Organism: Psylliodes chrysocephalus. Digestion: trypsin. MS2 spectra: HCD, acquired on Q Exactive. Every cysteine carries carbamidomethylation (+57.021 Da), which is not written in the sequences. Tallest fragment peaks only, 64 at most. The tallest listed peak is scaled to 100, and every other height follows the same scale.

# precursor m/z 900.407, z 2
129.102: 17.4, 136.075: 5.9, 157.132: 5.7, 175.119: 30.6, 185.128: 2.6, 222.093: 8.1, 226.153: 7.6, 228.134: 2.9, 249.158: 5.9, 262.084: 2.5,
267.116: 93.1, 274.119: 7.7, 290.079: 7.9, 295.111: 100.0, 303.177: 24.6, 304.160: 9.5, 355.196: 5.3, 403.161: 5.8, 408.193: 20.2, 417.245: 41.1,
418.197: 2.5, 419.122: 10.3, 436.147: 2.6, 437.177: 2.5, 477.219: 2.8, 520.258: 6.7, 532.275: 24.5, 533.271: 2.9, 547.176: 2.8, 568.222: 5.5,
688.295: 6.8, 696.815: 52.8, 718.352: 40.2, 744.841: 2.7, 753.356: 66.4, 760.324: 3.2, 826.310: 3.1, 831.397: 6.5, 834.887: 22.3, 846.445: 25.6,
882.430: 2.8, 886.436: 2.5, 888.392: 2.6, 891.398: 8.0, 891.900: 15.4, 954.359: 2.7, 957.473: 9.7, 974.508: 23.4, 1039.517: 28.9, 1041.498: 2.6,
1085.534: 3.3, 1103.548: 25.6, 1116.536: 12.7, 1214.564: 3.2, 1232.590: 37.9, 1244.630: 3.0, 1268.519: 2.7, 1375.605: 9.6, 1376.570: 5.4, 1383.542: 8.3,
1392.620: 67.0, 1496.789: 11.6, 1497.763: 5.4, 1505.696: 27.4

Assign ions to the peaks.
136.08 → imm(Y)
175.12 → y1+
262.08 → int. CE-CO
267.12 → a2+
274.12 → int. IC
290.08 → int. CE
295.11 → b2+
304.16 → y2+
403.16 → int. ICE
408.19 → b3+
417.25 → y3+
419.12 → int. CEE
532.28 → y4+
568.22 → b4+
688.30 → y10-NH3++
696.82 → y10++
718.35 → y5+
744.84 → y11-NH3++
753.36 → y11++
826.31 → b6+
834.89 → y12++
846.45 → y6+
891.40 → precursor-H2O++
891.90 → precursor-NH3++
954.36 → b7+
957.47 → y7-NH3+
974.51 → y7+
1085.53 → y8-H2O+
1103.55 → y8+
1232.59 → y9+
1375.61 → y10-NH3+
1392.62 → y10+
1505.70 → y11+

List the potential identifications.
{"MYICEEQKWDLER": "high"}

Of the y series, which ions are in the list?
y1, y2, y3, y4, y5, y6, y7, y8, y9, y10, y11 and y12.

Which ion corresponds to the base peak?
What appears at m/z 295.111 is b2+, namely the first 2 residues (MY), charge 1+.

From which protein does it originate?
Troponin I (PSYICH_LOCUS2233, A0A9P0G3I4), residues 103 to 115.

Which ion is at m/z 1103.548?
The ion y8+ accounts for m/z 1103.548: the last 8 residues (EQKWDLER), charge 1+.